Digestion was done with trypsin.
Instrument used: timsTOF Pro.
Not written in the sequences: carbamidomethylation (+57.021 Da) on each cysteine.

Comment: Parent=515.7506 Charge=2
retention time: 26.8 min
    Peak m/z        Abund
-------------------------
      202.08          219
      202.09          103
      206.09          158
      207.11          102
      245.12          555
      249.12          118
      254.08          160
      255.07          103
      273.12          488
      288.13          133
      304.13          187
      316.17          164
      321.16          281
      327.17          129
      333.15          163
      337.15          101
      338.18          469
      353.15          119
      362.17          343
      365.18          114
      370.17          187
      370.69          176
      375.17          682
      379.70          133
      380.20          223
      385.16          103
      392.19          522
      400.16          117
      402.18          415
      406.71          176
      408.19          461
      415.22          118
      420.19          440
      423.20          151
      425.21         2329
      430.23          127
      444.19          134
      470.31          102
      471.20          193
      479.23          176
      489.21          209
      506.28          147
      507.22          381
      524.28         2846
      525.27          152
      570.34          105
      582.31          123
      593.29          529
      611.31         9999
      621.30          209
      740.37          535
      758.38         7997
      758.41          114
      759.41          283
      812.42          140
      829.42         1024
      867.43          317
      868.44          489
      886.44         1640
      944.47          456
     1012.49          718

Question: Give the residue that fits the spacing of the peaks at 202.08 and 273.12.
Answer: The spacing of 71.04 matches alanine (A), whose residue mass is 71.04.

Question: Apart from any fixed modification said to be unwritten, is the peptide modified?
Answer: No.

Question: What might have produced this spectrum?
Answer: SGGAFSVSYR (almost certain, 99%)

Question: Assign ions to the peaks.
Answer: y2 +YR at 338.18, y3 +S at 425.21, y4 +V at 524.28, y5 +S at 611.31, y6 +F at 758.38, y6(2+) at 379.70, y7 +A at 829.42, y7(2+) at 415.22, y8 +G at 886.44, b3 +SGG at 202.08, b4 +A at 273.12, b5 +F at 420.19, b6 +S at 507.22, y2-17 at 321.16, y3-17 at 408.19, y5-18 at 593.29, y6-18 at 740.37, y6-18(2+) at 370.69, y8-18 at 868.44, b5-18 at 402.18, b6-18 at 489.21, a4 at 245.12, a5 at 392.19, a6 at 479.23

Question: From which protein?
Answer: ABC transporter ATP-binding protein (CCNA_00188, A0A0H3C4N4), residues 261 to 270.